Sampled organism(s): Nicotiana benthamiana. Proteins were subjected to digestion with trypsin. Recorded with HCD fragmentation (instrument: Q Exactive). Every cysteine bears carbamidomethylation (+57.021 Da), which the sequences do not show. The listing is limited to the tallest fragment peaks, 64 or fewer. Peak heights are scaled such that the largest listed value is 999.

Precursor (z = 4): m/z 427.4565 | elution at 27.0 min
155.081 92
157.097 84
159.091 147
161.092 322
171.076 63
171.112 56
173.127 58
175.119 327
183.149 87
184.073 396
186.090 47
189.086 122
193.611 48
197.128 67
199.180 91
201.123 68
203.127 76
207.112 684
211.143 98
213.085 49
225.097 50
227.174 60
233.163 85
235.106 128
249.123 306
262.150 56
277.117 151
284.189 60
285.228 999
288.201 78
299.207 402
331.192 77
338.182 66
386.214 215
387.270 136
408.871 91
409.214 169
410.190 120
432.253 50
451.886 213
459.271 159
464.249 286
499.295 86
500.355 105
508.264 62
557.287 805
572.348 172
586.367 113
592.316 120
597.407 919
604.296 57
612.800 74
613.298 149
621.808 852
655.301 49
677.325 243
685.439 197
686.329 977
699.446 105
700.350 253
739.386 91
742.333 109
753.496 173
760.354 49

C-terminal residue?
Arginine, R.

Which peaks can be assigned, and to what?
175.12 -> y1 | 262.15 -> y2 | 409.21 -> y3 | 700.35 -> y6 | 464.25 -> y8^2 | 557.29 -> y9^2 | 621.81 -> y10^2 | 686.33 -> y11^2 | 189.09 -> b2 | 612.80 -> y10-H2O^2 | 613.30 -> y10-NH3^2 | 677.33 -> y11-H2O^2 | 171.08 -> b2-H2O | 161.09 -> a2 | 159.09 -> imm. W

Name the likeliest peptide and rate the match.
#1 TSFEEWARPGHFSR (prob. 0.99)

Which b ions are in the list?
b2.

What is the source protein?
Photosystem I P700 chlorophyll a apoprotein A1 (psaA, Q3C1H8, Nicotiana sylvestris), residues 21 to 34.